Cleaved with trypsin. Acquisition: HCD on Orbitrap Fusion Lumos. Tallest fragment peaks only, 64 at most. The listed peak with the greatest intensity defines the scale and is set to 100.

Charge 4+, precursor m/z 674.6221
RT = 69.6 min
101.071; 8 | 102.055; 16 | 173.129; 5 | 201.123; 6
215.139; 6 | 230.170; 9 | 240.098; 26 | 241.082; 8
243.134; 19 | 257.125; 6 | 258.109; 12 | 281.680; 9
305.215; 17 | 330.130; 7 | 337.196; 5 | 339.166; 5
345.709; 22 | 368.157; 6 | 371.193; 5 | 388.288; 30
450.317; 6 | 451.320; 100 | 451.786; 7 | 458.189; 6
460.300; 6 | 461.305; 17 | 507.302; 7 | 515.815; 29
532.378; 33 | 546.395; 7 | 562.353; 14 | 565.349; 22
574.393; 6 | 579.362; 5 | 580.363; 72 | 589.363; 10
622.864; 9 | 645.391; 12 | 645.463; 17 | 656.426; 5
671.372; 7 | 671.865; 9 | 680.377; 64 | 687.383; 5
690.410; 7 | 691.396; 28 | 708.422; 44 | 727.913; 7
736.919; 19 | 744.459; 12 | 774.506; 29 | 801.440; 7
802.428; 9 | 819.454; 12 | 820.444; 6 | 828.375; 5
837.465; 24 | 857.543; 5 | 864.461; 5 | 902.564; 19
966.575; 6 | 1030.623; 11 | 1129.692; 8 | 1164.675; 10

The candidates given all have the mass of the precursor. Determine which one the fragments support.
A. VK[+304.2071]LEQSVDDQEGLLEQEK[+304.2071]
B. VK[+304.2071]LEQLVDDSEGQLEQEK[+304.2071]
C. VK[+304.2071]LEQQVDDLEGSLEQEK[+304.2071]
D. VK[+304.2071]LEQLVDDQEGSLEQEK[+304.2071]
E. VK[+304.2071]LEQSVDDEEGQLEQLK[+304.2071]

C (VK[+304.2071]LEQQVDDLEGSLEQEK[+304.2071]).

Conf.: 0.99
Marked peaks:
101.071 immonium Q
102.055 immonium E
173.129 int. SL-CO
201.123 int. SL
215.139 int. LE-CO
240.098 int. EQ-H2O
243.134 int. LE
257.125 int. QQ
258.109 int. EQ
281.680 y2-H2O++
305.215 cleaved tag
330.130 int. VDD
345.709 y3-H2O++
371.193 int. LEQ
451.320 y1
451.786 b5++
458.189 int. QVDD
507.302 b6-NH3++
515.815 b6++
532.378 b2
546.395 int. K[+304.2071]L
562.353 y2-H2O
565.349 b7++
580.363 y2
622.864 b8++
645.463 b3
671.372 b9-H2O++
671.865 b9-NH3++
680.377 b9++
690.410 y3-H2O
691.396 y3-NH3
708.422 y3
727.913 b10-H2O++
736.919 b10++
774.506 b4
801.440 b11++
819.454 y4-H2O
820.444 y4-NH3
837.465 y4
864.461 b13-H2O++
902.564 b5
1030.623 b6
1129.692 b7